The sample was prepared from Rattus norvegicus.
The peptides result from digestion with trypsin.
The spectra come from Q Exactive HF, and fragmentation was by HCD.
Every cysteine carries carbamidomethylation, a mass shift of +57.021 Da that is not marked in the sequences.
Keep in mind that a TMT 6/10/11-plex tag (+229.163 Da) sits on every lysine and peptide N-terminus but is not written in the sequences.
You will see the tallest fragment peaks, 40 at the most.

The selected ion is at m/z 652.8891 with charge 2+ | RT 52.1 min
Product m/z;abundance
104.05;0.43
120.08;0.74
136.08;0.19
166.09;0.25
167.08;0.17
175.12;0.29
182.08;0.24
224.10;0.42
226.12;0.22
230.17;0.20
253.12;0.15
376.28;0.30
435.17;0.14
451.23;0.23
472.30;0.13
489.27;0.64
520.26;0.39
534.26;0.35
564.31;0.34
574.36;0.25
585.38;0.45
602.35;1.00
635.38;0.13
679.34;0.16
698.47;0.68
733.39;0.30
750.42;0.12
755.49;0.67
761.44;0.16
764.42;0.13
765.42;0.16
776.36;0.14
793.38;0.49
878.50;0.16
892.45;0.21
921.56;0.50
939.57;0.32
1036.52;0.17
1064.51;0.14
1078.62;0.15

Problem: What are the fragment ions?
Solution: {"y1+ +Y": 182.08, "y2+ +A": 253.12, "b2+ +EL": 472.30, "b3+ +L": 585.38, "b4+ +L": 698.47, "b5+ +G": 755.49, "b7+ +PS": 939.57, "b7-H2O+": 921.56, "immonium Y": 136.08, "whole tag": 230.17}

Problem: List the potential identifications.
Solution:
- ELLLGPSIAY - 99%

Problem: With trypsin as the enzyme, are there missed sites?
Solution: No missed cleavages.